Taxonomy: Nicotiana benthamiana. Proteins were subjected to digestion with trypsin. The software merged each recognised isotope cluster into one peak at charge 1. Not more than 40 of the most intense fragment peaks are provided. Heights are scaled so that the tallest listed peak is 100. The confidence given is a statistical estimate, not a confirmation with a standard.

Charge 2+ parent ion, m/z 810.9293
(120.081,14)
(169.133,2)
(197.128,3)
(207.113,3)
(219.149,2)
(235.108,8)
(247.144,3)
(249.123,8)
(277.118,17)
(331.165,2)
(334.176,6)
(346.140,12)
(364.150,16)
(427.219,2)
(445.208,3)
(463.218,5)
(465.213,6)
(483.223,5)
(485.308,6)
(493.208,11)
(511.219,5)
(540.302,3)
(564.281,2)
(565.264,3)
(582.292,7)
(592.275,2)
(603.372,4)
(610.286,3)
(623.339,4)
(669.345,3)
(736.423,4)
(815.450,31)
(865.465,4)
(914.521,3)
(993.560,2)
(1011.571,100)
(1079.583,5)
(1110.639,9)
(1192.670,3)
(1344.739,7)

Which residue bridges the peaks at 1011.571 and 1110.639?
The distance between the peaks is 99.068, which fits the residue mass of valine (V), 99.068.

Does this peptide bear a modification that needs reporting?
No, nothing to report.

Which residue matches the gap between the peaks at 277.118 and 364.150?
Gap: 87.032 | Match: serine (S) | Residue mass: 87.032

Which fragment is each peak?
m/z 603.37: y5
m/z 815.45: y7 +PD
m/z 914.52: y8 +V
m/z 1011.57: y9 +P
m/z 1110.64: y10 +V
m/z 1344.74: y12 +SF
m/z 277.12: b2 +FE
m/z 364.15: b3 +S
m/z 511.22: b4 +F
m/z 610.29: b5 +V
m/z 993.56: y9-H2O
m/z 346.14: b3-H2O
m/z 493.21: b4-H2O
m/z 592.28: b5-H2O
m/z 249.12: a2
m/z 483.22: a4
m/z 582.29: a5
m/z 169.13: int. VP-CO
m/z 197.13: int. VP
m/z 207.11: int. SF-CO
m/z 219.15: int. FV-CO
m/z 235.11: int. SF
m/z 247.14: int. FV
m/z 334.18: int. SFV
m/z 427.22: int. PDTL
m/z 463.22: int. ESFV
m/z 540.30: int. PDTLL
m/z 623.34: int. PVPDTL
m/z 669.35: int. PDTLLE
m/z 120.08: immonium F

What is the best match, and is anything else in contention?
FESFVPVPDTLLEK
How sure: confident

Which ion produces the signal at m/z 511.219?
At m/z 511.219: b4, corresponding to the first 4 residues (FESF), charge 1+.

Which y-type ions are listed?
y5, y7, y8, y9, y10 and y12.

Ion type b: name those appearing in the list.
b2, b3, b4 and b5.

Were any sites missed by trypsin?
Missed cleavages: none.